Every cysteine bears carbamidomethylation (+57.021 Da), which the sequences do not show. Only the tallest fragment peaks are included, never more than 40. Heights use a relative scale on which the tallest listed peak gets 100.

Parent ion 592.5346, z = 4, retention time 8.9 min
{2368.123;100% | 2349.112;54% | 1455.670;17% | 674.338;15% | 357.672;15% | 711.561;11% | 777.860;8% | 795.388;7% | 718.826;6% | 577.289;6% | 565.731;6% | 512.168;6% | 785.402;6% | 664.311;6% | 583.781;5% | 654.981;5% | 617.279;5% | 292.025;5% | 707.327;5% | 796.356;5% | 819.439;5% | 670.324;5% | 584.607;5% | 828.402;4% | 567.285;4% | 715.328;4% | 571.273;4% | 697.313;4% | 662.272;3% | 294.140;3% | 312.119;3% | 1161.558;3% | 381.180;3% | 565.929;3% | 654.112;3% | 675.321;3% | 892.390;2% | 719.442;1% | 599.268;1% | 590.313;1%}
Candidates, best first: {"EKTEEPVVEEKHEEPATEEK": 0.90}
Modifications: none
Formula: C100H159N25O41
Monoisotopic mass: 2366.1125 Da
Mass error: -1.4 ppm
Backbone bonds with an ion: 8 of 19
Precursor neutral mass: 2366.109 Da
Order taken from the database: E1-T3, E9-E14, A16-T17, E18-K20
Interpreted peaks: 577.289 is y5; 674.338 is y6; 1455.670 is y12; 777.860 is y13²⁺; 670.324 is y17³⁺; 617.279 is b5; 357.672 is b6²⁺; 654.981 is b17³⁺; 599.268 is b5-H2O; 697.313 is b6-NH3; 795.388 is b7-H2O

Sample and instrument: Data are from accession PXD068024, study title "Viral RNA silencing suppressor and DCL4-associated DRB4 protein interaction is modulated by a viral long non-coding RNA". The sample analysed here came from Nicotiana benthamiana. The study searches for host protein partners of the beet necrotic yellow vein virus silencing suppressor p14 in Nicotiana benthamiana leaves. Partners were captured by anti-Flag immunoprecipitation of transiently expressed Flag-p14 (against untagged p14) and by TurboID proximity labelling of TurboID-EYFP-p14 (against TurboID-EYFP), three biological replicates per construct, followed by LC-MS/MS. Conditions of this sample: material: leaf; treatment: TurboID-EYFP-p14 (bait); extract: streptavidin enrichment of biotinylated proteins; dose: 200 µM biotin; time: 40 h post-infiltration plus 6 h biotin; method: timsTOF Pro 2, DDA. Proteolysis: trypsin.